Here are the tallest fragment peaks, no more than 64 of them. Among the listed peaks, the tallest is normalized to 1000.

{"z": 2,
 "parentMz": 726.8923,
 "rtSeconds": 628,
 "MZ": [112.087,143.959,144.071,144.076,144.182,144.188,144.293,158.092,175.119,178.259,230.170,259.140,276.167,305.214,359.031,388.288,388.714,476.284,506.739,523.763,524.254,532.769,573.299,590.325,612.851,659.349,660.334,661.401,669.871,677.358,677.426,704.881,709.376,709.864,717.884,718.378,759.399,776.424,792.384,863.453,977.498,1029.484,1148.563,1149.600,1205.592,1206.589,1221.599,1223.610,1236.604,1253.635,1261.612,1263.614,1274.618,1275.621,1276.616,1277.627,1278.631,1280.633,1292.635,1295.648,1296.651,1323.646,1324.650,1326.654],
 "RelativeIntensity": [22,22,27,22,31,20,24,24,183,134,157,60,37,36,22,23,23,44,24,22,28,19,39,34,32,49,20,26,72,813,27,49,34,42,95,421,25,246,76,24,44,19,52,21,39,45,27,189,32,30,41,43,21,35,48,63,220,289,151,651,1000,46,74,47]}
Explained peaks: imm R-17 = 112.087, y1-17 = 158.092, y1 = 175.119, y2-17 = 259.140, y2 = 276.167, tag ion = 305.214, y4 = 476.284, b7-18(2+) = 523.763, b7-17(2+) = 524.254, b7(2+) = 532.769, y5-17 = 573.299, y5 = 590.325, y8(2+) = 612.851, y6-18 = 659.349, y6-17 = 660.334, b3 = 661.401, y9(2+) = 669.871, y6 = 677.358, prec-18(2+) = 717.884, prec-17(2+) = 718.378, b4-17 = 759.399, b4 = 776.424, y7 = 792.384, b5 = 863.453, b6 = 977.498
Rank 1: NNK[+304.2071]DSNSLTR
Assignment confidence: secure
Chemical formula: C52[13C]7H102N18[15N]2O22 | Error: +3.3 ppm | Share of listed intensity explained: 39% | Bonds covered: 9 of 9 | Protein: Fibrinogen alpha chain (Fga, E9PV24) | Residues: 99-108 | Species: Mus musculus | Neutral mass: 1451.770 Da

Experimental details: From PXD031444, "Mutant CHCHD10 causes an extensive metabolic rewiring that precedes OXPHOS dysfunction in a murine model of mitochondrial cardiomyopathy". Sample from Mus musculus. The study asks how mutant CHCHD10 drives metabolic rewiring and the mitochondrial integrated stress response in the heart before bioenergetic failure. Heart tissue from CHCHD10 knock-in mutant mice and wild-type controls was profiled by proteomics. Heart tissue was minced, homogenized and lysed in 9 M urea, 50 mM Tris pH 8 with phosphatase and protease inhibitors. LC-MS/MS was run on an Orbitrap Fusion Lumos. The proteins had been digested by trypsin. The mass spectrometer used was Orbitrap Fusion Lumos, with HCD as the fragmentation method.